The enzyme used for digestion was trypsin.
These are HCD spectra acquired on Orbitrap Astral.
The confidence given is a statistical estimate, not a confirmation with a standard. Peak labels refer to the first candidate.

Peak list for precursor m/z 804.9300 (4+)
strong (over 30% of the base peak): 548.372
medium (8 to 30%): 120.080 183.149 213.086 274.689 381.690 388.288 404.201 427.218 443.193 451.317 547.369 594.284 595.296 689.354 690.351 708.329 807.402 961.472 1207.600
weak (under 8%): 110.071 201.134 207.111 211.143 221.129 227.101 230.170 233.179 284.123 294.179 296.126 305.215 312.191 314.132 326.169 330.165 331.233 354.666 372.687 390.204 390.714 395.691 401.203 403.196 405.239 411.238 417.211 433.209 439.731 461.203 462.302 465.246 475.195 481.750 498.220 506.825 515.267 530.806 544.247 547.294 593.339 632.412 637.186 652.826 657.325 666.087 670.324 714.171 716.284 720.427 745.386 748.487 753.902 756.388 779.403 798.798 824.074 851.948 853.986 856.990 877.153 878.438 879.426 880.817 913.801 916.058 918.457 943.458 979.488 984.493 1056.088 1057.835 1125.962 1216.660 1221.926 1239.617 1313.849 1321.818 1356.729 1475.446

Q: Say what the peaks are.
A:
m/z 451.317: y1
m/z 548.372: y2
m/z 274.689: y2^2+
m/z 331.233: y3^2+
m/z 748.487: y4
m/z 465.246: b1
m/z 594.284: b2
m/z 708.329: b3
m/z 807.402: b4
m/z 878.438: b5
m/z 979.488: b6
m/z 1207.600: b8
m/z 961.472: b6-H2O
m/z 779.403: a4
m/z 294.179: int. PIT-H2O
m/z 296.126: int. PES-H2O
m/z 312.191: int. PIT
m/z 314.132: int. PES
m/z 326.169: int. LDP
m/z 330.165: int. TLD
m/z 401.203: int. ATLD
m/z 427.218: int. TLDP
m/z 461.203: int. PESF
m/z 689.354: int. PITFET
m/z 120.080: Imm-F
m/z 305.215: cleaved tag

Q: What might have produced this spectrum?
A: [TMTpro]-C[Carbamidomethyl]ENVATLDPITFETPESFISLPK[TMTpro]
Posterior probability: 0.99